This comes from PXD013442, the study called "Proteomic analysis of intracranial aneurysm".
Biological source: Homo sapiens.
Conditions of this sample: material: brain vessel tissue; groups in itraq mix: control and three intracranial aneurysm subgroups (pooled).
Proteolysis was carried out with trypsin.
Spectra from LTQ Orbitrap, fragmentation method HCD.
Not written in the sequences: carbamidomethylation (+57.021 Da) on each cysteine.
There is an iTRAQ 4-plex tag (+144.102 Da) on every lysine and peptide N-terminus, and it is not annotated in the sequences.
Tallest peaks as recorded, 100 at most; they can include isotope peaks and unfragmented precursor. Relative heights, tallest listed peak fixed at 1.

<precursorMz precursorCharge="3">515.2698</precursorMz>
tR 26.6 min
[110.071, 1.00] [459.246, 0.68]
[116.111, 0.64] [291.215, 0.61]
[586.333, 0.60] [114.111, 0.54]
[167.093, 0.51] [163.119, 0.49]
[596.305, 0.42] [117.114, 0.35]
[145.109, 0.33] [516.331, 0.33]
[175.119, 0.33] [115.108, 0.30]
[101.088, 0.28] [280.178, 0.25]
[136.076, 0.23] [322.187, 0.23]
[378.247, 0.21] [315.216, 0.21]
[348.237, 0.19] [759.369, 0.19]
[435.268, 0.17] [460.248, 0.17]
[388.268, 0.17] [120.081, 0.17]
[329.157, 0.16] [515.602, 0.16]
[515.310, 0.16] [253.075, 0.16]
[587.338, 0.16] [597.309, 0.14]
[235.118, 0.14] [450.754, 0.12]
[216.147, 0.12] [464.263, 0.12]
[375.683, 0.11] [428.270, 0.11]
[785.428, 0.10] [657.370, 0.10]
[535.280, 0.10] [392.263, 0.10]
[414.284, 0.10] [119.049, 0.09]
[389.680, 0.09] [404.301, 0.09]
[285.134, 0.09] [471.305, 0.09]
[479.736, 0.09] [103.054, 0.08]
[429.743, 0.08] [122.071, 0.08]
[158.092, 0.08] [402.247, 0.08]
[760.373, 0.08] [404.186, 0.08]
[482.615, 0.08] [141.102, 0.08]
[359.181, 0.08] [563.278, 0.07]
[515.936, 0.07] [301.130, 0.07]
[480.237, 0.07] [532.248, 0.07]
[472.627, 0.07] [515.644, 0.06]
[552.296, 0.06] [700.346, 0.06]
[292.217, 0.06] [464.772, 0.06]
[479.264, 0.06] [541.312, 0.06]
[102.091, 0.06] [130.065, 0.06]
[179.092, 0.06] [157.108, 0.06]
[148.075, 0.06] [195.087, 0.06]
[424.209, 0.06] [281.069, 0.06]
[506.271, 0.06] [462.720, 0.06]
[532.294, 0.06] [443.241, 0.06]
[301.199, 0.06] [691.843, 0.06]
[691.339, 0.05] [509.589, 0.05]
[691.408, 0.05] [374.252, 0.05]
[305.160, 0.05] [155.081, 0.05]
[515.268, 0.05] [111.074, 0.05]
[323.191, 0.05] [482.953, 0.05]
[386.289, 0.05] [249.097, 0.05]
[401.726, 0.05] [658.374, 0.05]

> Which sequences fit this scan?
AVVGDAQYHHFR
Conf.: near certain
Close rivals: none

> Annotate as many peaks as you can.
immonium H (110.071), immonium H 13C (111.074), tag reporter (114.111), tag reporter (115.108), tag reporter (116.111), tag reporter (117.114), immonium F (120.081), immonium Y (136.076), whole tag (145.109), y1-H2O (157.108), y1-NH3 (158.092), y1 (175.119), b1 (216.147), y2-NH3 (305.160), b2 (315.216), y2 (322.187), y2 13C (323.191), a3 (386.289), b3 (414.284), y3 (459.246), y3 13C (460.248), b4 (471.305), y7^2+ (479.736), y7^2+ 13C (480.237), p-NH3^3+ (509.589), p^3+ (515.268), b5 (586.333), b5 13C (587.338), y4 (596.305), y4 13C (597.309), b6 (657.370), b6 13C (658.374), y5 (759.369), y5 13C (760.373), b7 (785.428)

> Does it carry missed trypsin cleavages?
Count: 0.

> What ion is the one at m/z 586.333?
The ion b5 accounts for m/z 586.333: the first 5 residues (AVVGD), charge 1+.

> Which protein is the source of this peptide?
Galectin-7 (LGALS7, P47929), residues 100 to 111.